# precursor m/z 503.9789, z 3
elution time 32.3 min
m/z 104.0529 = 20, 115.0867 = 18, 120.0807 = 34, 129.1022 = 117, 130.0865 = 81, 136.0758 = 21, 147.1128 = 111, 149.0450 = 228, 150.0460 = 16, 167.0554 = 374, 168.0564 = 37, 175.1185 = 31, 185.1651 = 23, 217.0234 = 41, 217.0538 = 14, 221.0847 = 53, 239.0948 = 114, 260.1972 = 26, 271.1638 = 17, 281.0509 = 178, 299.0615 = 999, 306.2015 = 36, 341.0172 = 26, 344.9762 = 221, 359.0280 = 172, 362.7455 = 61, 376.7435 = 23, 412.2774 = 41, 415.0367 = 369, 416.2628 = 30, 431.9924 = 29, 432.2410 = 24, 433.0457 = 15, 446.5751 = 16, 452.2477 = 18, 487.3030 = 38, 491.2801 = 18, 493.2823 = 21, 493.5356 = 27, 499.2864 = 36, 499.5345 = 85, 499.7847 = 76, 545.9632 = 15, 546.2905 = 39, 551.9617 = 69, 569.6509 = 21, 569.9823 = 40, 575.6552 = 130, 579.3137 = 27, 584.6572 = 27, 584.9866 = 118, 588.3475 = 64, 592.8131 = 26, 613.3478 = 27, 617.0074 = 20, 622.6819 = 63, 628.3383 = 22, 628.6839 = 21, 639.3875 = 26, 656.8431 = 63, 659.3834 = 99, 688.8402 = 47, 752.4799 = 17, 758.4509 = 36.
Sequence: SGRKPILVATAVAAR [strong, 90%]
Explained intensity: 7% | Bond coverage: 7 of 14 | Neutral mass: 1508.915 Da | Order not shown by the fragments: S1-I6, V12-A14
Fragment assignments: 175.1185 (y1); 416.2628 (y4); 487.3030 (y5); 588.3475 (y6); 659.3834 (y7); 758.4509 (y8); 639.3875 (b6); 752.4799 (b7); 376.7435 (b7(2+))

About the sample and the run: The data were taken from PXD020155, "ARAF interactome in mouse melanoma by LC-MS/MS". Taxon: Mus musculus. Sample conditions: strain: NRAS-mutated mouse melanoma cells; material: cultured melanoma cells; medium: HAM F-12 with 10% fetal bovine serum; extract: anti-ARAF immunoprecipitation, on-bead tryptic digest. Digestion protease: trypsin. Spectra were recorded on Q Exactive HF-X using HCD fragmentation.